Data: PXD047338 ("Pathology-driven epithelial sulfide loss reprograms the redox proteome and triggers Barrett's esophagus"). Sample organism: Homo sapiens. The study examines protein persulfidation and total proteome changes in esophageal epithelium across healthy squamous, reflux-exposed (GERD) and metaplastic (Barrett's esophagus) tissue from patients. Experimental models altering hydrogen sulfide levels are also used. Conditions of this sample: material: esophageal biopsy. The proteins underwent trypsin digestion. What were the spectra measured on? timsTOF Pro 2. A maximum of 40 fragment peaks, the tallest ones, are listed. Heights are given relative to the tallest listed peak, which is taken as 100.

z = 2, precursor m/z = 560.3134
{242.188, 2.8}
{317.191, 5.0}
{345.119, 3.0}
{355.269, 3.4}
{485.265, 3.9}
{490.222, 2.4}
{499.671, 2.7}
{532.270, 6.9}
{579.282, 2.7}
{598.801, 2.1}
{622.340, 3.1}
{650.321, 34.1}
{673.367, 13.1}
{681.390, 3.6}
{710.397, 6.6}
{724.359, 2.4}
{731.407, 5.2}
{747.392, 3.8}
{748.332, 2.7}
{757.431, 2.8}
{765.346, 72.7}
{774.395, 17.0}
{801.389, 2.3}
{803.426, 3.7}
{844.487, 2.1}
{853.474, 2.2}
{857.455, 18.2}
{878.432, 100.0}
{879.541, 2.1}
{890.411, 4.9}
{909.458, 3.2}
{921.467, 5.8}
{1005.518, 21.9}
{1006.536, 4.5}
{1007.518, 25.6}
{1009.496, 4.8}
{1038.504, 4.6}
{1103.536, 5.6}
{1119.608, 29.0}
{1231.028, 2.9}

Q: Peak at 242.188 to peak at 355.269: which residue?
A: Taking the difference yields 113.081, in agreement with leucine or isoleucine (L/I), residue mass 113.084.

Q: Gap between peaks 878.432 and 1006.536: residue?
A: That is a gap of 128.104, so it matches lysine (K) (residue mass 128.095).

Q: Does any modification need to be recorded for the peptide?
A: No modifications to list.

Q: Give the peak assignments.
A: 317.191 -> y3 | 650.321 -> y6 | 765.346 -> y7 | 878.432 -> y8 | 1006.536 -> y9 | 242.188 -> b2 | 355.269 -> b3 | 803.426 -> b7 | 748.332 -> y7-NH3 | 1119.608 -> prec

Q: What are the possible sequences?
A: LKIDFGEAAR - firm, 99%

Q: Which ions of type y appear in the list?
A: y3, y6, y7, y8 and y9.

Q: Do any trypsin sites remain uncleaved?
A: It contains 1, located after K2.